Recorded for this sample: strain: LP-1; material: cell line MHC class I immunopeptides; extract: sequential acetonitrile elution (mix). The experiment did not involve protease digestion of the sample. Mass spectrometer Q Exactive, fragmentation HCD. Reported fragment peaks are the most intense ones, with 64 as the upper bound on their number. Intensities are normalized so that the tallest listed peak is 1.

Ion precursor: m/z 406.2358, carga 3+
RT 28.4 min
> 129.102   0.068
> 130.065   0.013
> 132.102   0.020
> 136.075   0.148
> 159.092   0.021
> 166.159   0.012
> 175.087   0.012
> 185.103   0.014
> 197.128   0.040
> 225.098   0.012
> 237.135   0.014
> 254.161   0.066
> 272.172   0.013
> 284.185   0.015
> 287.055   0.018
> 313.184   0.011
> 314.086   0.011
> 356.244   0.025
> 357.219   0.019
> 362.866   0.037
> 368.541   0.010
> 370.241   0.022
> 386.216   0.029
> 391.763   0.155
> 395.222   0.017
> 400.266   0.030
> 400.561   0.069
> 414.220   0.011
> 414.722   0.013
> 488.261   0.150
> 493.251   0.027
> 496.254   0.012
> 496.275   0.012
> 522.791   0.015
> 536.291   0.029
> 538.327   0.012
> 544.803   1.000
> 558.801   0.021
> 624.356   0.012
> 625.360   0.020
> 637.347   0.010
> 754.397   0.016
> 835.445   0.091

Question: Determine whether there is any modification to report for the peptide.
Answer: None to report.

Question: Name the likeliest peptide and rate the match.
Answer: KPRPTYRWL
P(correct): 99%
Next best: none

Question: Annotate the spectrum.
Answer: 132.10 -> y1; 637.35 -> y4; 835.45 -> y6; 496.28 -> y7++; 544.80 -> y8++; 536.29 -> y8-NH3++; 400.56 -> p-NH3+++; 254.16 -> PR internal; 136.08 -> imm Y; 159.09 -> imm W

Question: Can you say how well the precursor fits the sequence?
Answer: Theoretical m/z = 406.2365, thus error = -1.7 ppm.